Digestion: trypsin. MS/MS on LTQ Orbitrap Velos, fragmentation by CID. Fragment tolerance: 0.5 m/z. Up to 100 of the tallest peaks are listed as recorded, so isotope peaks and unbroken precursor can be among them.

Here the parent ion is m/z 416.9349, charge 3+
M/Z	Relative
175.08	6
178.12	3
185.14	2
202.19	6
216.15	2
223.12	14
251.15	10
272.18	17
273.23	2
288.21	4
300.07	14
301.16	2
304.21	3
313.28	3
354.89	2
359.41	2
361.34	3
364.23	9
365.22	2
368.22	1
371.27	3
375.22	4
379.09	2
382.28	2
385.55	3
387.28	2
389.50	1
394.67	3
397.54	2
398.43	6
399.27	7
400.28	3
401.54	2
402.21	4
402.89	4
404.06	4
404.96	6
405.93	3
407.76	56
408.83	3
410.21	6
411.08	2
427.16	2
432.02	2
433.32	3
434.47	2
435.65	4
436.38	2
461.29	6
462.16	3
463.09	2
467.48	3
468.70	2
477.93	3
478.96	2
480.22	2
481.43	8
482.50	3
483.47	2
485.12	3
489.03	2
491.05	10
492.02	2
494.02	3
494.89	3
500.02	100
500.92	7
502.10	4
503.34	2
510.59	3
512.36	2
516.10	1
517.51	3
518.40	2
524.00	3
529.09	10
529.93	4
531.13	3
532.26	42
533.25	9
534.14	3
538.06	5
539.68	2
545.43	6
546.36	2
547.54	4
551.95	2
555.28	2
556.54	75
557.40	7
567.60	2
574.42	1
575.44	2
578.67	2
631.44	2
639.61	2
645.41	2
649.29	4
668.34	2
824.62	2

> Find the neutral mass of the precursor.
Subtract 1.00728 from the m/z and multiply the result by 3: 1247.783 Da.

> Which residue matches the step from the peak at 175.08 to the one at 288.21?
With a residue mass of 113.08, leucine or isoleucine (L/I) matches the gap of 113.13.

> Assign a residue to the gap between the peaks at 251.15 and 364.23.
The gap is 113.08, which matches leucine or isoleucine (L/I), residue mass 113.08.

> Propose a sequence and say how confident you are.
HILSQLLRLR (98%)

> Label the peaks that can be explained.
500.02 [y8++], 556.54 [y9++], 223.12 [a2+], 529.09 [b9-H2O++], 251.15 [b2+], 491.05 [y8-H2O++], 364.23 [b3+], 481.43 [b8++], 175.08 [y1+], 288.21 [y2+], 365.22 [b3+ isotope]

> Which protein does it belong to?
Transcription termination factor 2 (TTF2, Q9UNY4), residues 915 to 924.

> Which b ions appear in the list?
b2, b3 and b8.